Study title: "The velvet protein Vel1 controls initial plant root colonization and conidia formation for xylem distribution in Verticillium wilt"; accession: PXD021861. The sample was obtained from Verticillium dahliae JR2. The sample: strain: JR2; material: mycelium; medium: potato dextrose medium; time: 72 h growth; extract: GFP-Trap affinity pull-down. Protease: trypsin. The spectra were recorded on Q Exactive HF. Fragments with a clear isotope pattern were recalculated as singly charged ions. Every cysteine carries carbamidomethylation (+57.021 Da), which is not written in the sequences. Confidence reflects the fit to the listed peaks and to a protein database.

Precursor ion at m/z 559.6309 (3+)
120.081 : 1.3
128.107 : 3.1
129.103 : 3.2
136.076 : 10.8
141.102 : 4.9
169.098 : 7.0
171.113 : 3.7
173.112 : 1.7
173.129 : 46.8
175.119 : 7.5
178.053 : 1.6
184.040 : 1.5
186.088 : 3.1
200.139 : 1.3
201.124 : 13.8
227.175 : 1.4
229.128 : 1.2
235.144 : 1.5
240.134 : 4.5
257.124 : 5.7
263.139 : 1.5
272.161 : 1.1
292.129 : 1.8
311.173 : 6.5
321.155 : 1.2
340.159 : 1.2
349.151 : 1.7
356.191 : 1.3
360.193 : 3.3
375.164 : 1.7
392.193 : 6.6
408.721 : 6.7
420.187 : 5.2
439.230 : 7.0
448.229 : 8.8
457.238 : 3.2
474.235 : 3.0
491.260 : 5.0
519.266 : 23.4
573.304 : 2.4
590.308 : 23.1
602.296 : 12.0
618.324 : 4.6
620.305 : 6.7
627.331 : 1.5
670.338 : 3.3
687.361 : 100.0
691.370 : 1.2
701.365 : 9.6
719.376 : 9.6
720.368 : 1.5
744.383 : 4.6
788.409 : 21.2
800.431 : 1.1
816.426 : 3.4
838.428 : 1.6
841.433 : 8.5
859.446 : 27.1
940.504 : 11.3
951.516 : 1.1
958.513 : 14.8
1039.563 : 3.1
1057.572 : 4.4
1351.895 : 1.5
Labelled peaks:
* 175.119 = y1
* 448.229 = y4
* 519.266 = y5
* 590.308 = y6
* 687.361 = y7
* 788.409 = y8
* 859.446 = y9
* 958.513 = y10
* 1057.572 = y11
* 201.124 = b2
* 272.161 = b3
* 457.238 = b6
* 620.305 = b7
* 719.376 = b8
* 670.338 = y7-NH3
* 841.433 = y9-H2O
* 940.504 = y10-H2O
* 1039.563 = y11-H2O
* 311.173 = b4-H2O
* 439.230 = b6-H2O
* 602.296 = b7-H2O
* 701.365 = b8-H2O
* 800.431 = b9-H2O
* 173.129 = a2
* 141.102 = internal PA-CO
* 169.098 = internal PA
* 171.113 = internal VA
* 186.088 = internal AGG
* 235.144 = internal YV-CO
* 240.134 = internal PAA
* 257.124 = internal AGGA
* 263.139 = internal YV
* 292.129 = internal GAY
* 349.151 = internal GGAY
* 136.076 = imm Y
Best hit: TVAGGAYVVATPAAAAMR
Est. probability: 0.99
Modified residues: none | Error: -0.4 ppm | Bond coverage: 12 of 17 | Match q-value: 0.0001 | Protein match: 60S ribosomal protein L43 (BJF96_g9967, A0A2J8BPJ5) | Residues: 63-80 | Organism: Verticillium dahliae | Neutral mass: 1675.871 Da